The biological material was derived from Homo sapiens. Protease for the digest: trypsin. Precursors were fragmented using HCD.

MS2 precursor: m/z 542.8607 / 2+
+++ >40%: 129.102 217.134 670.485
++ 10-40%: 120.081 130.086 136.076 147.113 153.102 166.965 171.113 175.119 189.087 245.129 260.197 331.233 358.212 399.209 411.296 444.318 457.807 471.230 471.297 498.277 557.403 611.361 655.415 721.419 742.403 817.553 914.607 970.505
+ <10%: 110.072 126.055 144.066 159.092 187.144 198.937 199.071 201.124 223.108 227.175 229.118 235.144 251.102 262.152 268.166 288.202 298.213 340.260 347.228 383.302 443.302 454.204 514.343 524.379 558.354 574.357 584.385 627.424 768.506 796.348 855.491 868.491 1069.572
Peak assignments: 129.102 = y1-H2O; 670.485 = y6; 817.553 = y7; 457.807 = y8^2; 914.607 = y8; 120.081 = immonium F; 655.415 = internal PFLLLA; 358.212 = internal PFL; 147.113 = y1; 557.403 = y5; 444.318 = y4; 411.296 = internal LLLA; 171.113 = b1; 471.297 = internal PFLL; 331.233 = y3; 130.086 = y1-NH3; 260.197 = y2; 298.213 = internal LLA; 340.260 = internal LLL; 268.166 = b2
Putative IDs:
#1 (+42.01)-KPFLLLAIK (99%)
Modifications: acetylation on the N-terminus
Calculated monoisotopic mass: 1083.7056 Da
Precursor error: +1.1 ppm
Matched intensity: 53%
Backbone bonds with an ion: 8 of 8
Organism: Homo sapiens